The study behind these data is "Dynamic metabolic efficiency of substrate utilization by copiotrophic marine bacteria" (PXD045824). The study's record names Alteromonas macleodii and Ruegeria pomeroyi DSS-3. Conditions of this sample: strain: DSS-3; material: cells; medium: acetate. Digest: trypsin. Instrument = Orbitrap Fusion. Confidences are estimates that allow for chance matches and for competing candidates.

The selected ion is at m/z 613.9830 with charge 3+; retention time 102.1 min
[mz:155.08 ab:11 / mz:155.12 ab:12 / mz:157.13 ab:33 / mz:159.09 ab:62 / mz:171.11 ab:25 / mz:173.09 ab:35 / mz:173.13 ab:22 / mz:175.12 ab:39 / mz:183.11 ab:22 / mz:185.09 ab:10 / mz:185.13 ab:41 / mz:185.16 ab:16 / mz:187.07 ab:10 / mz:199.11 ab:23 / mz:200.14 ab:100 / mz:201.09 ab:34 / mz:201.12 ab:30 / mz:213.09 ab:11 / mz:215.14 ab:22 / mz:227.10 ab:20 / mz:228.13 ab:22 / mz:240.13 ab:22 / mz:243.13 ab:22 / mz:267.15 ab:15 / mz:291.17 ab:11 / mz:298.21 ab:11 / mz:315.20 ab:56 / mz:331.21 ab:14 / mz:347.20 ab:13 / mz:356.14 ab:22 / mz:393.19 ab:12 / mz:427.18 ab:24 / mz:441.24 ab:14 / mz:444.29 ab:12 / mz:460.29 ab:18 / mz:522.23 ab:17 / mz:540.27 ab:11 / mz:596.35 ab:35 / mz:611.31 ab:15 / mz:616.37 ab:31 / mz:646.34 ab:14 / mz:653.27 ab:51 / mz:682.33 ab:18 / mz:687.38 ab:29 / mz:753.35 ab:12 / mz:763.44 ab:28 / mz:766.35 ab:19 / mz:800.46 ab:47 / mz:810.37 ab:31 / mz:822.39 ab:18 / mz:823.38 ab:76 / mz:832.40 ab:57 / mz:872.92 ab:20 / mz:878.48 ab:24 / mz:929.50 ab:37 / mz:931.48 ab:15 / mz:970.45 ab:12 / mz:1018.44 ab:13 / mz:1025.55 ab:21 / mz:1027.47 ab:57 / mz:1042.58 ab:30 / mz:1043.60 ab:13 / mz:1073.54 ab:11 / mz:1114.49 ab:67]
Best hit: NIPEEALAAVGETTEPAK
Confidence: 0.90
Elemental formula: C79H130N20O30; Calculated mass: 1838.9262 Da; Precursor mass error: +0.5 ppm; Bonds covered: 6 of 17; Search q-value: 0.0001; From protein: Lon protease (lon, Q5LQ83); Protein positions: 145-162; Protein's organism: Ruegeria pomeroyi; Measured neutral mass: 1838.927 Da
Peak annotations: 315.20 (y3) | 646.34 (y6) | 832.40 (y8) | 931.48 (y9) | 1073.54 (y11) | 228.13 (b2) | 201.12 (y2-NH3) | 200.14 (a2)
Looks chimeric with: LALELNEIGVR, 2+, precursor 613.86. Ions: 175.12 (y1) | 185.13 (b2) | 298.21 (b3) | 331.21 (y3) | 444.29 (y4) | 687.38 (y6) | 800.46 (y7) | 929.50 (y8) | 1042.58 (y9)